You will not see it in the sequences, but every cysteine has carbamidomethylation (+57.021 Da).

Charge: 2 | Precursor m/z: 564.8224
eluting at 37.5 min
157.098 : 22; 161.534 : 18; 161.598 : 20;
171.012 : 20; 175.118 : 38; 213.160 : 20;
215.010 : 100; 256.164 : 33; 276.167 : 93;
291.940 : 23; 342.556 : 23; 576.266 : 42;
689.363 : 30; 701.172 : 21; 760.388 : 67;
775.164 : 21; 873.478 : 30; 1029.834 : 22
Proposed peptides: {"VGVLALQGDTR": 0.99}
Mods: none
Chemical formula: C48H85N15O16
Calculated mass: 1127.6299 Da
Precursor error: +0.3 ppm
Explained intensity: 58%
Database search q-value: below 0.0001
Source protein: Pyridoxal 5'-phosphate synthase subunit PdxT (pdxT, P9WII7)
Observed mass: 1127.630 Da
Order taken from the database: V1-G2, Q7-D9
Fragment assignments: {"b2": 157.10, "y1": 175.12, "internal VL": 213.16, "b3": 256.16, "y2": 276.17, "y5": 576.27, "y6": 689.36, "y7": 760.39, "y8": 873.48}

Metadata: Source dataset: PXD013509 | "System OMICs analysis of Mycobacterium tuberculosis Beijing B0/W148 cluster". The sample was obtained from Mycobacterium tuberculosis. Proteogenomic and multi-omics characterisation of Mycobacterium tuberculosis strain RUS_B0, a representative of the Beijing B0/W148 cluster, compared with reference strain H37Rv. Label-free proteomics of cultured cells was combined with genome and RNA-seq data to find expression differences, correct gene start sites and identify new genes; the H37Rv proteome came from a separate dataset. Recorded for this sample: material: cells; medium: Middlebrook 7H9 with OADC; extract: whole-cell lysate, in-gel trypsin digest. Peptides were produced with trypsin as the protease. Tandem mass spectra were obtained on Q Exactive.